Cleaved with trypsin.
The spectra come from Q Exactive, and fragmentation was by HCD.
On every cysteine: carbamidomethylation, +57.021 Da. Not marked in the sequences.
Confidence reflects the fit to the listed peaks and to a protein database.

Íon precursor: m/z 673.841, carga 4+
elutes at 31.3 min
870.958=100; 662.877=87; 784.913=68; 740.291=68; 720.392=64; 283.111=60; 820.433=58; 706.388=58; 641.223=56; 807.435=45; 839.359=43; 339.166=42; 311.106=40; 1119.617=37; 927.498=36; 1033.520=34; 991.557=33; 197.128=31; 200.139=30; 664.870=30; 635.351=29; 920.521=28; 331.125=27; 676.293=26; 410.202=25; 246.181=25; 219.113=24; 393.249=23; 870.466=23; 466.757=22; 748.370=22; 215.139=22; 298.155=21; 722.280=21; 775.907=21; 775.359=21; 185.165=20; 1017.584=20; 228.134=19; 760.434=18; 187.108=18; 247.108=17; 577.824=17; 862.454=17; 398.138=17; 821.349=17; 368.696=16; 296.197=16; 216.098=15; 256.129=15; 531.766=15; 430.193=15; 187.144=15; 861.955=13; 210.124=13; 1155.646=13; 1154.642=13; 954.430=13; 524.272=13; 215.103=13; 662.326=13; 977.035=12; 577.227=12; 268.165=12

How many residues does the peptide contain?
Peptide length = 24 residues.

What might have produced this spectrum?
M[+15.9949]YSQDVVITAEN[+0.9840]GLHTRPAAQFVK (confident)

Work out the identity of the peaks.
y2+ 246.18
y3+ 393.25
y3++ 197.13
y7+ 760.43
y9+ 1017.58
y10+ 1154.64
y10++ 577.82
y12++ 662.88
y13++ 720.39
y14++ 784.91
y15++ 820.43
y16++ 870.96
y17++ 927.50
y18++ 977.04
b2+ 311.11
b3+ 398.14
b5+ 641.22
b6+ 740.29
b7+ 839.36
y14-H2O++ 775.91
y16-H2O++ 861.96
b2-CH4SO+ 247.11
b5-CH4SO+ 577.23
b6-CH4SO+ 676.29
b6-H2O+ 722.28
b7-CH4SO+ 775.36
b7-H2O+ 821.35
a2+ 283.11
int(DV-CO) 187.11
int(IT-CO) 187.14
int(DV) 215.10
int(IT) 215.14
int(SQ) 216.10
int(SQD) 331.13
int(SQDV) 430.19
y16-H2O++ iso1 862.45
y10+ iso1 1155.65

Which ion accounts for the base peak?
The signal at m/z 870.958 is annotated y16++: the last 16 residues (TAENGLHTRPAAQFVK), charge 2+.

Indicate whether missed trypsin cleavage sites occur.
Missed cleavages: none.

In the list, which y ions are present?
y2, y3, y7, y9, y10, y12, y13, y14, y15, y16, y17 and y18.